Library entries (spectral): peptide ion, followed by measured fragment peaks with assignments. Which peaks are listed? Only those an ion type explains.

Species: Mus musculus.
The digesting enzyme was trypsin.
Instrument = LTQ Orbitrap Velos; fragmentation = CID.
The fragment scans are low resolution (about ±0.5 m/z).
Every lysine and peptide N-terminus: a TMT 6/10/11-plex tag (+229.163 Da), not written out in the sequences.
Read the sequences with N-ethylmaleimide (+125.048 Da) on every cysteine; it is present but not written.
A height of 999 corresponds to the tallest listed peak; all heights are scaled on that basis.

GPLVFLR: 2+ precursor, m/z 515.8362
158.08,"43" [y1-NH3]
175.10,"224" [y1]
259.17,"41" [a1]
271.20,"115" [y2-NH3]
287.23,"118" [b1]
288.21,"36" [y2]
418.27,"177" [y3-NH3]
419.20,"14" [y3-NH3 isotope]
435.27,"58" [y3]
469.36,"43" [a3]
497.38,"223" [b3]
498.46,"15" [b3 isotope]
506.90,"203" [precursor-H2O++]
534.35,"51" [y4]
568.42,"142" [a4]
596.45,"938" [b4]
597.39,"38" [b4 isotope]
715.49,"71" [a5]
743.50,"999" [b5]
744.47,"375" [y6]
745.45,"34" [y6 isotope]
828.52,"96" [a6]
856.53,"594" [b6]
857.46,"44" [b6 isotope]
Chance of being right: 0.99

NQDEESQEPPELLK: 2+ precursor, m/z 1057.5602
376.31,"79" [y1]
489.44,"76" [y2]
587.28,"264" [b3]
588.45,"117" [b3 isotope]
716.43,"93" [b4]
828.50,"167" [y5]
845.39,"213" [b5]
846.35,"92" [b5 isotope]
925.60,"999" [y6]
1037.49,"110" [y7-NH3]
1049.28,"381" [precursor-NH3++]
1161.52,"72" [a8]
1189.43,"530" [b8]
1512.76,"92" [b11]
1513.71,"88" [b11 isotope]
1527.72,"126" [y11]
1528.73,"146" [y11 isotope]
1624.76,"86" [y12-H2O]
Chance of being right: 0.99